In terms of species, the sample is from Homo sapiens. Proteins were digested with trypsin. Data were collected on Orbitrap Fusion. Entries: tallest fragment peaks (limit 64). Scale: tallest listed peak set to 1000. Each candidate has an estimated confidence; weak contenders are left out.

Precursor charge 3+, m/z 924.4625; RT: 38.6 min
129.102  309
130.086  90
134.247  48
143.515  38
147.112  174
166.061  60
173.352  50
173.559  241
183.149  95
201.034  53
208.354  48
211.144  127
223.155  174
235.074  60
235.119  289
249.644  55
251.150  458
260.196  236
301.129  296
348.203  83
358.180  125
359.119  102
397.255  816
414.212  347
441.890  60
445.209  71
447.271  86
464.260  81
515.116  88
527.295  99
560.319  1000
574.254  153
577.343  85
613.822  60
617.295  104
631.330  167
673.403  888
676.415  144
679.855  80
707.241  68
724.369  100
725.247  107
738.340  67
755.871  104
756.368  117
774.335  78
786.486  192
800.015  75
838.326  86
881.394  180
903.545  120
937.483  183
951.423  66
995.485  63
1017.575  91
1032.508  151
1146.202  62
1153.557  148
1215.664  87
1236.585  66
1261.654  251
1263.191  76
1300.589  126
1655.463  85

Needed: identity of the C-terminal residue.
Lysine (K)

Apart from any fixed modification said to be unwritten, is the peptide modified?
Yes. Modification list: oxidation on M14 and trioxidation on C17.

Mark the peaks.
147.112 (y1 +K); 260.196 (y2 +I); 397.255 (y3 +H); 560.319 (y4 +Y); 673.403 (y5 +L); 786.486 (y6 +L); 937.483 (y7 +C(+47.98)); 1153.557 (y9 +SE); 1300.589 (y10 +M(+15.99)); 755.871 (y12^2 +PL); 464.260 (b4); 577.343 (b5 +L); 676.415 (b6 +V); 903.545 (b8 +NL); 1017.575 (b9 +N); 1261.654 (b11 +ED); 631.330 (b11^2); 679.855 (b12^2 +P); 129.102 (y1-H2O); 130.086 (y1-NH3); 1236.585 (y10-CH4SO); 183.149 (int. PL-CO); 211.144 (int. PL); 223.155 (int. HL-CO); 235.074 (int. M(+15.99)S); 235.119 (int. PH); 251.150 (int. HL); 301.129 (int. YH); 348.203 (int. PHL); 358.180 (int. PLM(+15.99)); 359.119 (int. NED); 414.212 (int. LYH); 445.209 (int. PLM(+15.99)S); 447.271 (int. PHLV); 527.295 (int. LLYH); 574.254 (int. PLM(+15.99)SE); 725.247 (int. PLM(+15.99)SEC(+47.98)); 756.368 (y12^2 isotope)

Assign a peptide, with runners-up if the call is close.
KTPHLVNLNEDPLM(+15.99)SEC(+47.98)LLYHIK (90%)

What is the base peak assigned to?
The ion observed at m/z 560.319 is y4. It represents the last 4 residues (YHIK), charge 1+.

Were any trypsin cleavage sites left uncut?
missed=1; after K1.

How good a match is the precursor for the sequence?
Calculation gives m/z 924.4629, hence an error of -0.5 ppm.